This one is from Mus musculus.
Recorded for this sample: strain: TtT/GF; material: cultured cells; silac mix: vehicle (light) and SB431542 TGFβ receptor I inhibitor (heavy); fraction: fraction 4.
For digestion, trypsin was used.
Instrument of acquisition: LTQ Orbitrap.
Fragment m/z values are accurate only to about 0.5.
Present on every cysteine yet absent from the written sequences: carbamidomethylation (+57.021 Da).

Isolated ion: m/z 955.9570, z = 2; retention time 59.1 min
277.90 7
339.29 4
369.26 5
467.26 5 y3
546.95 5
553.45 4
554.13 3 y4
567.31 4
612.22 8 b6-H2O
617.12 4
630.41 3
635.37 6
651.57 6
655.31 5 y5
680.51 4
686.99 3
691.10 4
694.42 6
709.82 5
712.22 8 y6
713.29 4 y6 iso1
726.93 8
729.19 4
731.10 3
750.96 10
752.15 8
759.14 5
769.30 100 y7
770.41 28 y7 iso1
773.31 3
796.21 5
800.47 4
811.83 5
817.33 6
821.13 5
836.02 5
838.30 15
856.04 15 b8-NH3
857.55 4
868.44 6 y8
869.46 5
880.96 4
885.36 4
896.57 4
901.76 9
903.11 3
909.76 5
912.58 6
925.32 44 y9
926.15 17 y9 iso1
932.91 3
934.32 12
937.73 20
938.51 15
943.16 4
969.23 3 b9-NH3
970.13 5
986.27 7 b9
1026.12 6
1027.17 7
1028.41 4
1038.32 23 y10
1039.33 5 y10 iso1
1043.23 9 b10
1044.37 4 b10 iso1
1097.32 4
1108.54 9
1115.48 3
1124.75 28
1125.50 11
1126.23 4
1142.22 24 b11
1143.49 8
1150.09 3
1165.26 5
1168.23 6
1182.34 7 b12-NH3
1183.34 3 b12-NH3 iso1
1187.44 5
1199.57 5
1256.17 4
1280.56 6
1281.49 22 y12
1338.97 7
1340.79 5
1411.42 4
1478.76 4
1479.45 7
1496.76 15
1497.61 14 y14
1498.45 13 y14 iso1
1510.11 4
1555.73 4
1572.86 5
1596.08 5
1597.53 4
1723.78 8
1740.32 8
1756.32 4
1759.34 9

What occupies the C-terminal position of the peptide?
Lysine (K).

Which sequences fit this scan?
{"GPCVSENELGVGGTSQWK[+6.0201]": "confident"}

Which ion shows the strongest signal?
The ion y7 accounts for m/z 769.30: the last 7 residues (GGTSQWK), charge 1+.

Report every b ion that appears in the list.
b9, b10 and b11.

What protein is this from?
Protein transport protein Sec23B (Sec23b, Q9D662), residues 432 to 449.

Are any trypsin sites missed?
No, none.